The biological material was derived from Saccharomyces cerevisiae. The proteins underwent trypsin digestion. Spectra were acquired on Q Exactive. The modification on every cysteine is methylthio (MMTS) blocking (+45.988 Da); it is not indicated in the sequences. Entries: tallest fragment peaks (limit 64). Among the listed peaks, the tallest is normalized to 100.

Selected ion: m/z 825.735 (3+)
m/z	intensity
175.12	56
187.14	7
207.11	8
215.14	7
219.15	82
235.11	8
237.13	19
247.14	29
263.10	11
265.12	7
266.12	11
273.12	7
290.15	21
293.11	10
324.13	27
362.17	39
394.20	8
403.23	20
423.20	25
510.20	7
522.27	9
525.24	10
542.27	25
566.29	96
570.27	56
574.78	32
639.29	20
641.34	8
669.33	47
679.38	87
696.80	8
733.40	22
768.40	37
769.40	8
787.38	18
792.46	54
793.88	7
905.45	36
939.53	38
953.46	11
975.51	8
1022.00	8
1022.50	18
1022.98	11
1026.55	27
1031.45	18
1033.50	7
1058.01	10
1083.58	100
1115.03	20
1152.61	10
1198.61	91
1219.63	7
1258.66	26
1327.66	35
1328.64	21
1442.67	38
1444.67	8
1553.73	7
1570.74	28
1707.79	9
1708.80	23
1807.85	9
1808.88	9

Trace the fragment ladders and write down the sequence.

Neutral mass 2474.183 Da (precursor m/z 825.735, 3+).

The y ions, taken from the C-terminus, build up from water plus a proton (19.018):
y1 175.12: +156.10 = R
y2 290.15: +115.03 = D
y3 403.23: +113.08 = L/I
y4 566.29: +163.06 = Y
y5 679.38: +113.09 = L/I
y6 792.46: +113.08 = L/I
y7 939.53: +147.07 = F
y8 1026.55: +87.02 = S
y9 1083.58: +57.03 = G
y10 1198.61: +115.03 = perhaps D
y11 1327.66: +129.05 = E
y12 1442.67: +115.01 = D
y13 1570.74: +128.07 = Q
y14 1707.79: +137.05 = H
Subtract the last y ion from the whole peptide (MH+): 767.40 = an open gap

b fragments, read from the N-terminus, starting with one proton (1.007):
b2 247.14: +246.13 = perhaps F + V (order unknown)
b3 362.17: +115.03 = D
b5 570.27: +208.10 = perhaps A + H (order unknown)
b6 669.33: +99.06 = V
b7 768.40: +99.07 = V
b8 905.45: +137.05 = H

Together the steps give <gap 246.13>D<gap 208.10>VVHQDE<gap 115.03>GSFLLYLDR, with each open stretch written as its mass. Any L could be I.

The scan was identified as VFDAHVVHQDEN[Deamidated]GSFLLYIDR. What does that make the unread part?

246.13: VF, 246.137 by calculation
208.10: AH, 208.096 by calculation
115.03: N[Deamidated], 115.027 by calculation
Its calculated mass is 2474.187 Da, and the precursor gives 2474.183.

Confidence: very strong
Fragment annotation:
mz,ion
1083.58,y9
566.29,y4
1198.61,y10
679.38,y5
219.15,a2
175.12,y1
570.27,b5
792.46,y6
669.33,b6
362.17,b3
1442.67,y12
939.53,y7
768.40,b7
905.45,b8
1327.66,y11
574.78,b10 2+
247.14,b2
1570.74,y13
324.13,int(DAH)
1026.55,y8
423.20,int(DAHV)
542.27,a5
290.15,y2
1115.03,y19 2+
403.23,y3
639.29,b11 2+
237.13,int(HV)
1022.50,y17 2+ iso1
266.12,int(HQ)
953.46,y16 2+
263.10,int(FD)
1707.79,y14
696.80,b12 2+
1022.00,y17 2+
235.11,int(SF)
641.34,a6
207.11,int(SF-CO)
510.20,int(HQDE)
273.12,y2-NH3